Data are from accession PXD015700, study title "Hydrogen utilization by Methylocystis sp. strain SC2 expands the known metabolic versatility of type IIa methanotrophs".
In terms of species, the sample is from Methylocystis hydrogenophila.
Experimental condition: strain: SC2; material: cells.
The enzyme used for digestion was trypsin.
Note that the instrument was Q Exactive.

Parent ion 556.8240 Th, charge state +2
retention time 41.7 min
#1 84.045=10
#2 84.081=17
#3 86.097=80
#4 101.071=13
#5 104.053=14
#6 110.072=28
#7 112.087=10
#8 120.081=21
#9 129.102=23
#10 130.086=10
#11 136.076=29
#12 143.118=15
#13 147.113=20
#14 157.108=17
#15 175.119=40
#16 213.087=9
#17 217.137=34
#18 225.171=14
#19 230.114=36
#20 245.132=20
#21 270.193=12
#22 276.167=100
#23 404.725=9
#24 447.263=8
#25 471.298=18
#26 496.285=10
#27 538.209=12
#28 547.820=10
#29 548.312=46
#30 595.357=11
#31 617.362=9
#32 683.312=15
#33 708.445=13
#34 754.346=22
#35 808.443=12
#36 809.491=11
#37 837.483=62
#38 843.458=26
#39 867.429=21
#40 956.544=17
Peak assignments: 175.119 = y1+ | 276.167 = y2+ | 617.362 = y5+ | 843.458 = y7+ | 956.544 = y8+ | 270.193 = b2+ | 496.285 = b4+ | 595.357 = b5+ | 708.445 = b6+ | 837.483 = b7+ | 157.108 = y1-H2O+ | 809.491 = a7+ | 547.820 = precursor-H2O++ | 548.312 = precursor-NH3++ | 84.045 = Imm-E-H2O | 86.097 = Imm-L/I | 112.087 = Imm-R-NH3
Sequence: RLPEVIETR 0.99
Formula: C48H85N15O15
Calculated mass: 1111.6350 Da
Mass error: -1.4 ppm
Matched intensity: 53%
Bonds covered: 7 of 8
Source protein: D-glycerate dehydrogenase (EHO51_13890, A0A3G8M9F1)
Precursor neutral mass: 1111.633 Da
Stretches of unproven order: P3-E4